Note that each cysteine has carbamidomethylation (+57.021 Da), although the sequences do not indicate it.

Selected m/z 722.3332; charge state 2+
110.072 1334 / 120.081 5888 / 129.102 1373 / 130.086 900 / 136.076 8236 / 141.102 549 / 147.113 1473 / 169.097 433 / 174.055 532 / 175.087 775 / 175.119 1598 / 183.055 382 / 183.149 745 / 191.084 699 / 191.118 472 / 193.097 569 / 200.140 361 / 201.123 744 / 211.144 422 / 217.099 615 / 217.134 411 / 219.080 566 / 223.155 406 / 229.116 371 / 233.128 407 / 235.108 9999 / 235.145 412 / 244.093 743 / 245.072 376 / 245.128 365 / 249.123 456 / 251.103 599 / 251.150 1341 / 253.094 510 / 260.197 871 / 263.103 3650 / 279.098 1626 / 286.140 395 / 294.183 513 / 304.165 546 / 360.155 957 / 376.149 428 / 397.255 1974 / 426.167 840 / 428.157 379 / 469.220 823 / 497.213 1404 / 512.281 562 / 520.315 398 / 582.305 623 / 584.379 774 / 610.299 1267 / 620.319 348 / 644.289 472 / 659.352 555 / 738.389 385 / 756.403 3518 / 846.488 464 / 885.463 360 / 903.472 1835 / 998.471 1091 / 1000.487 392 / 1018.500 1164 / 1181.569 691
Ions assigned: 110.07 immonium H | 120.08 immonium F | 129.10 y1-H2O | 130.09 y1-NH3 | 136.08 immonium Y | 147.11 y1 | 217.13 internal-FP-CO | 223.16 internal-HL-CO | 235.11 a2 | 245.13 internal-FP | 251.10 internal-YD-CO | 251.15 internal-HL | 253.09 internal-DH | 260.20 y2 | 263.10 b2 | 279.10 internal-YD | 360.16 internal-DFP | 397.26 y3 | 426.17 b3 | 497.21 internal-PFDH | 512.28 y4 | 610.30 internal-PFDHL | 659.35 y5 | 738.39 y6-H2O | 756.40 y6 | 885.46 y7-H2O | 903.47 y7 | 1000.49 y8-H2O | 1018.50 y8 | 1181.57 y9
Proposed peptide: DFYDFPFDHLK
Certainty: very high, 99%
Other contenders: nothing close
Modifications: none
Molecular formula: C71H90N14O19
Error: +0.8 ppm
Intensity explained: 74%
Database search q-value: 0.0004
Taxon: Spodoptera frugiperda

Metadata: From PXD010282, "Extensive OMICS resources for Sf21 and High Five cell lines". Species in the dataset: Spodoptera frugiperda and Trichoplusia ni. Protease: trypsin. Fragment peaks have been charge-reduced to 1+ wherever their charge could be determined.